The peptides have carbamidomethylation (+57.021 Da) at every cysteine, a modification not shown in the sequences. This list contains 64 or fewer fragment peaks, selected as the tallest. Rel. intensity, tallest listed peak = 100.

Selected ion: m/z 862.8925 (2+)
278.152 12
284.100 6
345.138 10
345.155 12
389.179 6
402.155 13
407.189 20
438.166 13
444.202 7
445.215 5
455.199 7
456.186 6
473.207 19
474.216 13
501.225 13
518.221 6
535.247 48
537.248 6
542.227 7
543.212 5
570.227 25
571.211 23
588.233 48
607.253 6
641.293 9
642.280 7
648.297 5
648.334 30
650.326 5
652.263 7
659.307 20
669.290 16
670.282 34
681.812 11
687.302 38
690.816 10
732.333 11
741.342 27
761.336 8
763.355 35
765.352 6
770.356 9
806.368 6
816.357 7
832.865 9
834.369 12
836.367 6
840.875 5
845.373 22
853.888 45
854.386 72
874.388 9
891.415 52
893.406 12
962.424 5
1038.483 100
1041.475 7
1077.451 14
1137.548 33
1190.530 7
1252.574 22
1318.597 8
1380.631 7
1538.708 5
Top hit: WGTQDVFQDIQEMK
Match confidence: 0.99
Other candidates: nothing close
Modifications: none
Molecular formula: C76H113N19O25S
Bonds covered: 12 of 13
Precursor neutral mass: 1723.770 Da
Peaks accounted for:
* 278.15 = y2+
* 407.19 = y3+
* 535.25 = y4+
* 648.33 = y5+
* 763.36 = y6+
* 891.42 = y7+
* 1038.48 = y8+
* 1137.55 = y9+
* 1252.57 = y10+
* 1380.63 = y11+
* 690.82 = y11++
* 741.34 = y12++
* 1538.71 = y13+
* 345.16 = b3+
* 473.21 = b4+
* 588.23 = b5+
* 687.30 = b6+
* 834.37 = b7+
* 962.42 = b8+
* 1077.45 = b9+
* 1190.53 = b10+
* 1318.60 = b11+
* 389.18 = y3-H2O+
* 518.22 = y4-NH3+
* 874.39 = y7-NH3+
* 681.81 = y11-H2O++
* 732.33 = y12-H2O++
* 761.34 = y13-NH3++
* 455.20 = b4-H2O+
* 456.19 = b4-NH3+
* 570.23 = b5-H2O+
* 571.21 = b5-NH3+
* 669.29 = b6-H2O+
* 670.28 = b6-NH3+
* 816.36 = b7-H2O+
* 445.22 = a4+
* 659.31 = a6+
* 853.89 = p-H2O++
* 854.39 = p-NH3++
* 345.14 = internal-TQD
* 402.16 = internal-GTQD
* 444.20 = internal-TQDV

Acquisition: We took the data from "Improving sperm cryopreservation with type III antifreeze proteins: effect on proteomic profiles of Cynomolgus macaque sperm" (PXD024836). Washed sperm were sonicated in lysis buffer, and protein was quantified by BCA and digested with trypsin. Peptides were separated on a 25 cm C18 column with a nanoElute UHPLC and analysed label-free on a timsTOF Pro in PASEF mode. Protease used: trypsin. The experiment used timsTOF Pro as its mass spectrometer.